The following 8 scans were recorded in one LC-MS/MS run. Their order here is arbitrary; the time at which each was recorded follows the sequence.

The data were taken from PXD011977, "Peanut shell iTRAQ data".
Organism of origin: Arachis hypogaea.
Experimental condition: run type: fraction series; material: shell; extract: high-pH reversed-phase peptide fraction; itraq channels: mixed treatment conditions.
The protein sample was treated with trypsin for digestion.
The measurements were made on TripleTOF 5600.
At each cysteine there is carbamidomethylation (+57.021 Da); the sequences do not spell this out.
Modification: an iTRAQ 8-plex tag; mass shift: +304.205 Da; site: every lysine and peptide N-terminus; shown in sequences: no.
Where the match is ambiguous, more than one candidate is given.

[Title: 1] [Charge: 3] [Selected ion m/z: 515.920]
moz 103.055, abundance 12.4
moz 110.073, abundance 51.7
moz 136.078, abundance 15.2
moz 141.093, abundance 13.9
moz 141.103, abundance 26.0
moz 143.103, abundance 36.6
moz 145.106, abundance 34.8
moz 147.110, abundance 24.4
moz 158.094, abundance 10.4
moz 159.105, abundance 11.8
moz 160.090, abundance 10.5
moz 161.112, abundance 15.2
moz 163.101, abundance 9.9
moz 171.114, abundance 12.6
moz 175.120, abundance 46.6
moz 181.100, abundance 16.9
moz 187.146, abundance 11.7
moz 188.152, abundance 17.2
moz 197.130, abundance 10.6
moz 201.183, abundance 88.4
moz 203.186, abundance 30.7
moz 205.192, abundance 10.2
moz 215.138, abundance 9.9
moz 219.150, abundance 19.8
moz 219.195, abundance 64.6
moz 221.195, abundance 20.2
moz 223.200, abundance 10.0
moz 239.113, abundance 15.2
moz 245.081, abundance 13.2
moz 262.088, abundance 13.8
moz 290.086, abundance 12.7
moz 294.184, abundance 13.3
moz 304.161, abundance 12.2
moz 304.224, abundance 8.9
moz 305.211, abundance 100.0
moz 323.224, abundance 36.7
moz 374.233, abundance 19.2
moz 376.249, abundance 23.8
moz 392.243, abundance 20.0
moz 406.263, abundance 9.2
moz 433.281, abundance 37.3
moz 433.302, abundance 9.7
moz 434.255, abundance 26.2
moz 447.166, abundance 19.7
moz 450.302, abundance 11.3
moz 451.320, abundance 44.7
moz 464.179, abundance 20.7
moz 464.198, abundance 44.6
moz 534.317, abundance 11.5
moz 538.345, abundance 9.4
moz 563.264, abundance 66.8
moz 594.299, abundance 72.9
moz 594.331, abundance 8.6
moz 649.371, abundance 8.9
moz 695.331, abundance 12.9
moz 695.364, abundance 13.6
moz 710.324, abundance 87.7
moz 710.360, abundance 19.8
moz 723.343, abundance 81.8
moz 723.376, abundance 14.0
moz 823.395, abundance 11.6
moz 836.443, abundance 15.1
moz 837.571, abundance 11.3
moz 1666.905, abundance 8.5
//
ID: SSDEIFVCER
Certainty: 0.99
Identified fragments: 158.09 (y(1)-NH3); 175.12 (y(1)); 304.16 (y(2)); 305.21 (cleaved tag); 392.24 (b(1)); 447.17 (y(3)-NH3); 464.20 (y(3)); 563.26 (y(4)); 594.30 (b(3)); 710.32 (y(5)); 723.34 (b(4)); 836.44 (b(5))
RT: 16.4 min

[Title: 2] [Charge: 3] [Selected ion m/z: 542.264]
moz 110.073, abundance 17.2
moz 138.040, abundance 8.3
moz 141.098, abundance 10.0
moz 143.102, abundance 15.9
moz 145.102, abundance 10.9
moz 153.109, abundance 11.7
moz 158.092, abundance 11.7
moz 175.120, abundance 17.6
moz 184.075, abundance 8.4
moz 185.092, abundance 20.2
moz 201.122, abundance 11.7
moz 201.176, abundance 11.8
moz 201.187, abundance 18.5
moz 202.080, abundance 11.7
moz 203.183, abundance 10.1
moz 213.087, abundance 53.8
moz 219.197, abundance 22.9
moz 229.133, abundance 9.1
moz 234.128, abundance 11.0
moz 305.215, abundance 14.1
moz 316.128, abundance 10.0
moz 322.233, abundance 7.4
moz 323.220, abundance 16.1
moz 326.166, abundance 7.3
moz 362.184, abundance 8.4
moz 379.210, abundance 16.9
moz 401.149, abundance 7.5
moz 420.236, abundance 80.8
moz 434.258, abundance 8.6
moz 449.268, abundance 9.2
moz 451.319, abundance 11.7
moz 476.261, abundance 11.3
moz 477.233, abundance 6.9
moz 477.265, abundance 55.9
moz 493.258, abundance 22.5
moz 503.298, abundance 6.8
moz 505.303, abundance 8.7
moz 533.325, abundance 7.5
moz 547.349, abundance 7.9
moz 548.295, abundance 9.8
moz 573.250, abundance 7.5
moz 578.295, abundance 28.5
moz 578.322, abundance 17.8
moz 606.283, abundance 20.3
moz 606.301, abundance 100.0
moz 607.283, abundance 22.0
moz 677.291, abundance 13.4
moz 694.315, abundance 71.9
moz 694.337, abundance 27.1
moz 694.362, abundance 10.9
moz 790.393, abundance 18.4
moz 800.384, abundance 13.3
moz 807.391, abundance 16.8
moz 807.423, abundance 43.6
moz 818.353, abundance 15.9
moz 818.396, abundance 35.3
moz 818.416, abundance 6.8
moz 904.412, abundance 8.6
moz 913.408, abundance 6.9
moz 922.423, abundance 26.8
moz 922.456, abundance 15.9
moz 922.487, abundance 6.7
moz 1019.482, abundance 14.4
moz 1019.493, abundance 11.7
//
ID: DGEPDLSNNFGR
Certainty: 0.99
Identified fragments: 158.09 (y(1)-NH3); 175.12 (y(1)); 185.09 (internal PD-CO); 201.12 (internal LS); 213.09 (internal PD); 305.22 (cleaved tag); 316.13 (internal SNN); 362.18 (y(3)-NH3); 379.21 (y(3)); 420.24 (b(1)); 449.27 (a(2)); 477.27 (b(2)); 493.26 (y(4)); 606.30 (b(3)); 607.28 (y(5)); 677.29 (y(6)-NH3); 694.34 (y(6)); 790.39 (y(7)-NH3); 800.38 (b(5)-H2O); 807.42 (y(7)); 818.40 (b(5)); 904.41 (y(8)-H2O); 922.42 (y(8)); 1019.49 (y(9))
RT: 14.1 min

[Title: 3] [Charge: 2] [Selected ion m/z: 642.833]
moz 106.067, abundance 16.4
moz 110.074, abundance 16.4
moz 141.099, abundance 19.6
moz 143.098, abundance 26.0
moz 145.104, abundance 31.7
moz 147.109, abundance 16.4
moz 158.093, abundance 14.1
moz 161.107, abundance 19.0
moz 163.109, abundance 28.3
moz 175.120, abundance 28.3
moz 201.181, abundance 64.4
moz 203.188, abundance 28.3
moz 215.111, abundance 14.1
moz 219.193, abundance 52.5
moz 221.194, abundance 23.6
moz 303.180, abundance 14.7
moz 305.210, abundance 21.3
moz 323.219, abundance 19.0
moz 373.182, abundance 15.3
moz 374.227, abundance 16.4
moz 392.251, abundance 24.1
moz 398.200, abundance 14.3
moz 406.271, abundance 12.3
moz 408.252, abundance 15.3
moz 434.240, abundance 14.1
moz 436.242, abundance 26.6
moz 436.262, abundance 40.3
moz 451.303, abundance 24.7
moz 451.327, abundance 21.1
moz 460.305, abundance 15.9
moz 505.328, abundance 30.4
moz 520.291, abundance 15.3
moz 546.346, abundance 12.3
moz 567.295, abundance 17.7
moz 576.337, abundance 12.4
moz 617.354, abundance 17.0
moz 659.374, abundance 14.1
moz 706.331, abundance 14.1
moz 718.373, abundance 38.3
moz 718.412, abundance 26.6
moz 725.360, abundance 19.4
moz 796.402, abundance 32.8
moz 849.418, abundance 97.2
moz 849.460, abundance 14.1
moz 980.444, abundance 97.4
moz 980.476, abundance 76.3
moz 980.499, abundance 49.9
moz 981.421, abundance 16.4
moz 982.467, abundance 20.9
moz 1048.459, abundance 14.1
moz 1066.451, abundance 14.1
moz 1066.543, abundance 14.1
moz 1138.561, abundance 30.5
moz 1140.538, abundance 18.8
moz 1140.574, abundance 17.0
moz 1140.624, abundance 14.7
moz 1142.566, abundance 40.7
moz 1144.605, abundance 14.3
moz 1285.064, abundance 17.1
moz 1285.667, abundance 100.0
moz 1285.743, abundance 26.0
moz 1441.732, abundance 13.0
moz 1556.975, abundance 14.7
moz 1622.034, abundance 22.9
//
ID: MMTGAVSAGR
Certainty: 0.99
Identified fragments: 158.09 (y(1)-NH3); 175.12 (y(1)); 215.11 (y(2)-NH3); 303.18 (y(3)); 373.18 (y(4)-NH3); 408.25 (a(1)); 567.30 (b(2)); 718.37 (y(8)); 725.36 (b(4)); 796.40 (b(5)); 849.42 (y(9))
RT: 11.3 min

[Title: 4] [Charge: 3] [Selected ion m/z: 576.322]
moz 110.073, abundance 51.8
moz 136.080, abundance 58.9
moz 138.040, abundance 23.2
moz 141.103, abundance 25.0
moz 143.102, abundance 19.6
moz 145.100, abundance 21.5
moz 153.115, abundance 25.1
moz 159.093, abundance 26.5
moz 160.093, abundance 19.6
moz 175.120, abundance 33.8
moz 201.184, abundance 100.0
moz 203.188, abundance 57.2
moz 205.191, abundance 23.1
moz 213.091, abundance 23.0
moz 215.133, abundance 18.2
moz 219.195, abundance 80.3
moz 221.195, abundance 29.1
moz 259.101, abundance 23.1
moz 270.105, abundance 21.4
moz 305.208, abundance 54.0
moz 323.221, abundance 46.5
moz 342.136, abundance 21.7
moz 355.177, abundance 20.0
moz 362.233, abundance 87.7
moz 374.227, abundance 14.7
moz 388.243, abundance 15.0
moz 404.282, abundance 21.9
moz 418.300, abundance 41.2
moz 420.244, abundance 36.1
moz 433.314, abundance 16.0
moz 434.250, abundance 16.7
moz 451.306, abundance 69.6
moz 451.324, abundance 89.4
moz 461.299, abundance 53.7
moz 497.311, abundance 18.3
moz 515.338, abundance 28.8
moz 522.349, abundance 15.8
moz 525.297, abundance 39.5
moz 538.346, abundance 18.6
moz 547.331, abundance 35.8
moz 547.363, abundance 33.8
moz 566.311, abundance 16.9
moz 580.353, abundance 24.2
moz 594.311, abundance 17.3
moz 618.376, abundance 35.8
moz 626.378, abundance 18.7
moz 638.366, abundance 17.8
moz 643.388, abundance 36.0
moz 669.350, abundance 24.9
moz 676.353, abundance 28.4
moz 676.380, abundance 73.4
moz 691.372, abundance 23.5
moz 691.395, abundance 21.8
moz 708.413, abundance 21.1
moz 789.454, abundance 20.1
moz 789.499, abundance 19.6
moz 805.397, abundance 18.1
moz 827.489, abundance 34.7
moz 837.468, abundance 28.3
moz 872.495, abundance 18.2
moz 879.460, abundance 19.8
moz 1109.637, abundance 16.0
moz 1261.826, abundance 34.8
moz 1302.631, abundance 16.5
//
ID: LEEITEQEK
Certainty: 0.99
Identified fragments: 305.21 (cleaved tag); 418.30 (b(1)); 451.32 (y(1)); 547.33 (b(2)); 580.35 (y(2)); 676.38 (b(3)); 691.40 (y(3)-NH3); 708.41 (y(3)); 789.45 (b(4)); 837.47 (y(4)); 872.50 (b(5)-H2O)
RT: 21.7 min

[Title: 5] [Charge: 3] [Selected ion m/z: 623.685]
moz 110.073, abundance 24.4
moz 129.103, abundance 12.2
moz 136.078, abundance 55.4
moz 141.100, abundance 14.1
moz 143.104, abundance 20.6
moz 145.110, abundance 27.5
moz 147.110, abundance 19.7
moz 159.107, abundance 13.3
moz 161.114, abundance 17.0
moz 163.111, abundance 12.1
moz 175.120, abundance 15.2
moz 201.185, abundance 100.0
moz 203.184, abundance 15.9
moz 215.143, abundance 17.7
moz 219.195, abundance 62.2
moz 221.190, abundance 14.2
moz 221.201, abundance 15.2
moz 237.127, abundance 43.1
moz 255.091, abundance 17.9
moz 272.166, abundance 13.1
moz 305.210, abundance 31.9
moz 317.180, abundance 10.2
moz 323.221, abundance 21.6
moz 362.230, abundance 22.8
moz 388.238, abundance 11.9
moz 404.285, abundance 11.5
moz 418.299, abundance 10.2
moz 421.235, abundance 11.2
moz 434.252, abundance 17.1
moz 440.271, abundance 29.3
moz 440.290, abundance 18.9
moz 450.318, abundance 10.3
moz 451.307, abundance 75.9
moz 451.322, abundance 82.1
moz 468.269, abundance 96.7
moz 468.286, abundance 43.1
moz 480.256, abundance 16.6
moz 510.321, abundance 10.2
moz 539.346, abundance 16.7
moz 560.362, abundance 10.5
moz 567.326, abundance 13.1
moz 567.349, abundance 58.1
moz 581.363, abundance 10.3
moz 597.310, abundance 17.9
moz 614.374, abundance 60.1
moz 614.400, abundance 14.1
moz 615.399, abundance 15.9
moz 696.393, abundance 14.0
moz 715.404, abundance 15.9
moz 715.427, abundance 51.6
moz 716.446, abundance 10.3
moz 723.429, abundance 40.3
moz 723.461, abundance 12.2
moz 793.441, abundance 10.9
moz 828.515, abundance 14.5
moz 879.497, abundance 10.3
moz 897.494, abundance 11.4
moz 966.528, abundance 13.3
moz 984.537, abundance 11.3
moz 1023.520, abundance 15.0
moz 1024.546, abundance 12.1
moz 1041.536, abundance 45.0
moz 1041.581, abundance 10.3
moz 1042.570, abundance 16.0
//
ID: YVGVSSSGITYK
Certainty: 0.99
Identified fragments: 136.08 (imm. Y); 305.21 (cleaved tag); 451.32 (y(1)); 468.27 (b(1)); 539.35 (a(2)); 567.35 (b(2)); 614.37 (y(2)); 715.43 (y(3)); 723.43 (b(4)); 828.52 (y(4)); 879.50 (b(6)-H2O); 897.49 (b(6)); 966.53 (b(7)-H2O); 984.54 (b(7)); 1041.54 (b(8)); 1041.58 (y(7)-H2O); 1042.57 (y(7)-NH3)
RT: 20.7 min

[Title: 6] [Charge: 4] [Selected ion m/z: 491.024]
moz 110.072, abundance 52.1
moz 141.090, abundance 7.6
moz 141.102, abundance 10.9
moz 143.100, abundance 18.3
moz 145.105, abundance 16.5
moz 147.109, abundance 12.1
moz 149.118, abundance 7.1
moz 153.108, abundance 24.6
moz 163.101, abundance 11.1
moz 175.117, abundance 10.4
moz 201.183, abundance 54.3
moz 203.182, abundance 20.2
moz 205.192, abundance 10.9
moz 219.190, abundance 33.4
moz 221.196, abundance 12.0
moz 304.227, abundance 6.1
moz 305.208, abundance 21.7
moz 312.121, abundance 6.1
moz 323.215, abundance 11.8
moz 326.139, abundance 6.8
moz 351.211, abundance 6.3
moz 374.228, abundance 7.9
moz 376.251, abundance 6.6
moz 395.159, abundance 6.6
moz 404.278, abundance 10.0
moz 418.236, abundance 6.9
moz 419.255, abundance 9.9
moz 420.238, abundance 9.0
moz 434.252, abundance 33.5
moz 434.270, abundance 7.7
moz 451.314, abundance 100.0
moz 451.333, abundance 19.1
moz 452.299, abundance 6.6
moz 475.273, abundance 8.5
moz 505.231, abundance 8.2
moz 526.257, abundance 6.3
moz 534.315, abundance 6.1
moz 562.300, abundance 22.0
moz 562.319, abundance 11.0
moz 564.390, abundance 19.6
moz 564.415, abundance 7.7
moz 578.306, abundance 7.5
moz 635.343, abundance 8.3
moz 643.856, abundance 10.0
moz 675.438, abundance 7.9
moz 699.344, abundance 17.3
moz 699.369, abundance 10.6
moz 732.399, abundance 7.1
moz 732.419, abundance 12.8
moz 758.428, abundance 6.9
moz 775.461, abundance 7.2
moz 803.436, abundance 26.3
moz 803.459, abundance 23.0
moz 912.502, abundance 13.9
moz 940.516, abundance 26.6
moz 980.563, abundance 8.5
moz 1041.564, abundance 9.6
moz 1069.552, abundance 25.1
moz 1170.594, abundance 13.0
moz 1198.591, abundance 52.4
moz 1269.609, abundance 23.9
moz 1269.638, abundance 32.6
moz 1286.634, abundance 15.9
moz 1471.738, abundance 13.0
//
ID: EQLGAHEEAQIK
Certainty: 0.99
Identified fragments: 110.07 (imm. H); 434.25 (b(1)); 451.31 (y(1)); 534.32 (a(2)); 562.32 (b(2)); 635.34 (y(9)-NH3^2); 643.86 (y(9)^2); 675.44 (y(3)-NH3); 699.34 (b(10)^2); 732.42 (b(4)); 775.46 (a(5)); 803.46 (b(5)); 940.52 (b(6)); 1041.56 (a(7)); 1069.55 (b(7)); 1198.59 (b(8)); 1269.64 (b(9))
RT: 9.9 min

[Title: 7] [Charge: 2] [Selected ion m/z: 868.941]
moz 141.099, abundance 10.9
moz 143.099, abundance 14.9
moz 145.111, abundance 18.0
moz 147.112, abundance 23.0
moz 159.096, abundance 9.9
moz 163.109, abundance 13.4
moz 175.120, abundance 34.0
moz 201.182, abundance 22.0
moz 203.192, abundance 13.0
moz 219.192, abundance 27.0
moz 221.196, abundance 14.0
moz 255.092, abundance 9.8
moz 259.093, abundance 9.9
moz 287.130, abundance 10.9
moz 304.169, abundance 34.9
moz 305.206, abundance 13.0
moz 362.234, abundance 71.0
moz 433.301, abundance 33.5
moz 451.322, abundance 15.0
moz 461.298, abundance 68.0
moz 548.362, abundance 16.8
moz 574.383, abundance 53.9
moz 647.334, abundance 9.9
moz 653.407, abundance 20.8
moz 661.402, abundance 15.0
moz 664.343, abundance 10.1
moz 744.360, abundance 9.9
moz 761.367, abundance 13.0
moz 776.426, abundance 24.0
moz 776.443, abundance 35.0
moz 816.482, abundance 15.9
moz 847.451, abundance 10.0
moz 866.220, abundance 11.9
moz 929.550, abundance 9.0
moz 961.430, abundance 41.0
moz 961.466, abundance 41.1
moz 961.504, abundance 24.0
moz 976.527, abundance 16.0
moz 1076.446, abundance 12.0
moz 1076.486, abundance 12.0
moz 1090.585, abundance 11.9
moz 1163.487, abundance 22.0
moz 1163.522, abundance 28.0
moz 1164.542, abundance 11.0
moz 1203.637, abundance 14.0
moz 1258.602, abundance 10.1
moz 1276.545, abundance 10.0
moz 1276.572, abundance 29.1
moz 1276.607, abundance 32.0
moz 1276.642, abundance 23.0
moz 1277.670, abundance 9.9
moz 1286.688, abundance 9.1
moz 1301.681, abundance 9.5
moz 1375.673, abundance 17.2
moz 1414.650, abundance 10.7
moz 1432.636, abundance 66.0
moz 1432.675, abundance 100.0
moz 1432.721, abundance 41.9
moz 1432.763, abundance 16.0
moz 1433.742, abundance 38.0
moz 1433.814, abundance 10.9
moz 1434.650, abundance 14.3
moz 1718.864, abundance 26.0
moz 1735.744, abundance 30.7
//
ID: GVLSDAENLTEER
Certainty: 0.99
Identified fragments: 175.12 (y(1)); 287.13 (y(2)-NH3); 362.23 (b(1)); 433.30 (a(2)); 461.30 (b(2)); 574.38 (b(3)); 647.33 (y(5)); 744.36 (y(6)-NH3); 761.37 (y(6)); 776.44 (b(5)); 961.47 (y(8)); 976.53 (b(7)); 1076.49 (y(9)); 1090.59 (b(8)); 1163.52 (y(10)); 1203.64 (b(9)); 1258.60 (y(11)-H2O); 1276.61 (y(11)); 1286.69 (b(10)-H2O); 1375.67 (y(12)); 1433.74 (b(11))
RT: 25.7 min

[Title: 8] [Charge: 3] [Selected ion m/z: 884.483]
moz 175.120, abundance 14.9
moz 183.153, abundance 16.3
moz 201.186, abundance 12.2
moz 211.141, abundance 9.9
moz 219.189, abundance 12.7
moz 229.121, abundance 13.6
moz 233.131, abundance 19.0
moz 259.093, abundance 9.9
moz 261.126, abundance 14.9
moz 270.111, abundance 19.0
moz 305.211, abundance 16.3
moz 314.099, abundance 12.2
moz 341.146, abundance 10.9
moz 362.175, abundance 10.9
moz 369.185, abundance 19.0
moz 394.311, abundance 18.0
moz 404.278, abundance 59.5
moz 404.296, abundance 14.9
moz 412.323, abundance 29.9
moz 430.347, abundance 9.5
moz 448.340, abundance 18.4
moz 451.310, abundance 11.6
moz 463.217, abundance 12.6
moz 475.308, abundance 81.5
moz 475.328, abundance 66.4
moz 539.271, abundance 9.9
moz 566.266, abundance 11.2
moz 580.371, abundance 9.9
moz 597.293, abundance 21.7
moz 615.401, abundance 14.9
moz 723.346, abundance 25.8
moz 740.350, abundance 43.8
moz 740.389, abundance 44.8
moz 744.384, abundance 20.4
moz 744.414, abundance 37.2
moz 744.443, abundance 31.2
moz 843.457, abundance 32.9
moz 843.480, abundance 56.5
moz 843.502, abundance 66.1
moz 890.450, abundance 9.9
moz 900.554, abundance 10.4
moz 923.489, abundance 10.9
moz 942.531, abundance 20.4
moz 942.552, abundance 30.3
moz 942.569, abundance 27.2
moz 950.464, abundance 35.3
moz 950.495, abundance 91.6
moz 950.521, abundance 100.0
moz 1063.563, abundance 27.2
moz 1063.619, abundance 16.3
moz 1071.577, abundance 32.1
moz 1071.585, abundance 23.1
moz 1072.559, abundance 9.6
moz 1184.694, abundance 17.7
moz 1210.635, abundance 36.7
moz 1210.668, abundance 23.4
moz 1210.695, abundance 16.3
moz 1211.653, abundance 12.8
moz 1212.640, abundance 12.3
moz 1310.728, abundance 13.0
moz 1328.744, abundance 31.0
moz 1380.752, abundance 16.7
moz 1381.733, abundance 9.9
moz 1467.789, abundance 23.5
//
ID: VAPGDVVELSGIFLPIPYTGFR
Certainty: 0.99
Identified fragments: 175.12 (y(1)); 305.21 (cleaved tag); 341.15 (internal APGD); 362.18 (y(6)-NH3^2); 404.28 (b(1)); 475.31 (b(2)); 723.35 (y(6)-NH3); 744.41 (b(5)); 843.48 (b(6)); 942.55 (b(7)); 950.52 (y(8)); 1071.59 (b(8)); 1184.69 (b(9)); 1210.67 (y(10)); 1310.73 (b(11)-H2O); 1328.74 (b(11)); 1380.75 (y(12)); 1467.79 (y(13))
RT: 59.3 min